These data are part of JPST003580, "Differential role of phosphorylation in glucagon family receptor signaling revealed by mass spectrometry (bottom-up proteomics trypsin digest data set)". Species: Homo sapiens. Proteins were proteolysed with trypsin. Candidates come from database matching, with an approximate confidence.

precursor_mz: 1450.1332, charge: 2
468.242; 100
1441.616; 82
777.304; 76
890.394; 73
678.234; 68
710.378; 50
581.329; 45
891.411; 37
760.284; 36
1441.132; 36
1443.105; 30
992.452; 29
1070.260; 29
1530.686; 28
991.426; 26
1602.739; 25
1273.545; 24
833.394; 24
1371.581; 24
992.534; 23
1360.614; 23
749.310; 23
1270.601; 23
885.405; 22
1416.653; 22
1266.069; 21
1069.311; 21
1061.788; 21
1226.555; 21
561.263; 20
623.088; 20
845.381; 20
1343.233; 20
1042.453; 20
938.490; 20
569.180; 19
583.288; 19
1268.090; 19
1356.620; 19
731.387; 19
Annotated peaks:
  468.242 y4
  581.329 y5 +L
  710.378 y6 +E
  938.490 y8 +EV
  1416.653 y12
  1530.686 y13 +N
  678.234 b5
  777.304 b6 +V
  890.394 b7 +I
  991.426 b8 +T
  760.284 b6-NH3
  749.310 a6
  1441.132 precursor-H2O++
  1441.616 precursor-NH3++
Interpretation: [Carbamidomethyl]-FDENDVITC[Carbamidomethyl]FANFESDEVELSYAK
Estimated confidence: 40%